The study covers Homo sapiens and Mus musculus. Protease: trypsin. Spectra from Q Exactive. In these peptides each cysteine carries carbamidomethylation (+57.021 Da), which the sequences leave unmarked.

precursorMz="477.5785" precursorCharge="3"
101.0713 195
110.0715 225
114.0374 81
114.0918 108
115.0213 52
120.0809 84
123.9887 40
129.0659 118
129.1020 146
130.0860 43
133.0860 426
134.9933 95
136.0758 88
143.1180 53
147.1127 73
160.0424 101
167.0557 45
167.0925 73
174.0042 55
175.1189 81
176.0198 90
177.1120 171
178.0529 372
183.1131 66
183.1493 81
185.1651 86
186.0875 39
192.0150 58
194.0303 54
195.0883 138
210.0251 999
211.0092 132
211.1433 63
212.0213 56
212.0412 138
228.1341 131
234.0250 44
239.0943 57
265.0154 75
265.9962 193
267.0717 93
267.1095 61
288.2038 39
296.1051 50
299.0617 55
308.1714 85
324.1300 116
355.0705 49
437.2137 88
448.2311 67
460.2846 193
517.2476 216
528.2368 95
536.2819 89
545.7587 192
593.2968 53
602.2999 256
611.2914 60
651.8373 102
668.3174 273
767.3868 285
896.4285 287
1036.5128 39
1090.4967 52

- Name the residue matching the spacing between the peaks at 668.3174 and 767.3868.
  Measured gap 99.0694 versus residue mass 99.0684: a match to valine (V).

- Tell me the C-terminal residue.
  Arginine, i.e. R.

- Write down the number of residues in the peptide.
  Residue count: 13.

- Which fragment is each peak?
  175.1189 = y(1); 288.2038 = y(2); 448.2311 = y(3); 611.2914 = y(4); 668.3174 = y(5); 767.3868 = y(6); 896.4285 = y(7); 517.2476 = y(8)^2+; 545.7587 = y(9)^2+; 602.2999 = y(10)^2+; 651.8373 = y(11)^2+; 129.0659 = b(2); 228.1341 = b(3); 593.2968 = y(10)-H2O^2+; 101.0713 = a(2); 308.1714 = int. LGH; 324.1300 = int. GHE; 437.2137 = int. LGHE; 110.0715 = imm(H); 136.0758 = imm(Y)

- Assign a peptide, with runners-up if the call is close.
  1. GAVLGHEVGYCIR | 0.99